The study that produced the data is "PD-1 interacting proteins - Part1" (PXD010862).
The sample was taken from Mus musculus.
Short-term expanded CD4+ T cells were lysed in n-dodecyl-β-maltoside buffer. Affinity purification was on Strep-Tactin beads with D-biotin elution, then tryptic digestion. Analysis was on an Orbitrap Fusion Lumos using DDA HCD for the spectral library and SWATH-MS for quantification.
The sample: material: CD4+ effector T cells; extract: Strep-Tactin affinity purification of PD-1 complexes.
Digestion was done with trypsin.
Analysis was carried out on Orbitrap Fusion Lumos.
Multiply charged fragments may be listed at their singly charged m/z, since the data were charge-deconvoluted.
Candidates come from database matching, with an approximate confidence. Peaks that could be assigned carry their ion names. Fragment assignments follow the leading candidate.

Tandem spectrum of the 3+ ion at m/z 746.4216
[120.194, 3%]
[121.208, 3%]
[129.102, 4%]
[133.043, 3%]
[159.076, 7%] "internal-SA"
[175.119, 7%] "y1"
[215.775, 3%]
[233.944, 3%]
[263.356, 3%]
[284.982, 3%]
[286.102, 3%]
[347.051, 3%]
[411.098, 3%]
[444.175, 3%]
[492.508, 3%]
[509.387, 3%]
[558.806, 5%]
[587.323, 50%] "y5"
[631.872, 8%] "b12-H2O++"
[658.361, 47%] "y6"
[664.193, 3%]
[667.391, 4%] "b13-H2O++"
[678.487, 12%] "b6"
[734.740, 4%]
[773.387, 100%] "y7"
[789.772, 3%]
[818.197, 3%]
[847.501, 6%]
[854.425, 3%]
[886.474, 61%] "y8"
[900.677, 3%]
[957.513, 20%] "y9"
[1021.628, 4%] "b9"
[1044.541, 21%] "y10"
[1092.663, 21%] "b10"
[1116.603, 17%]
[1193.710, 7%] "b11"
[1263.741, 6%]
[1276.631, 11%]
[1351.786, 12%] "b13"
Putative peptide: KPLLLILDDATSALDAGNQLR
Estimated probability: 0.99
Calculated monoisotopic mass: 2236.2427 Da
Mass error: +0.1 ppm
Intensity explained: 78%
Protein: Antigen peptide transporter 1 (Tap1, P21958)
Protein positions: 636-656
Protein's organism: Mus musculus
Measured neutral mass: 2236.243 Da
Residues whose order the peaks leave open: K1-I6, L7-D9, G17-L20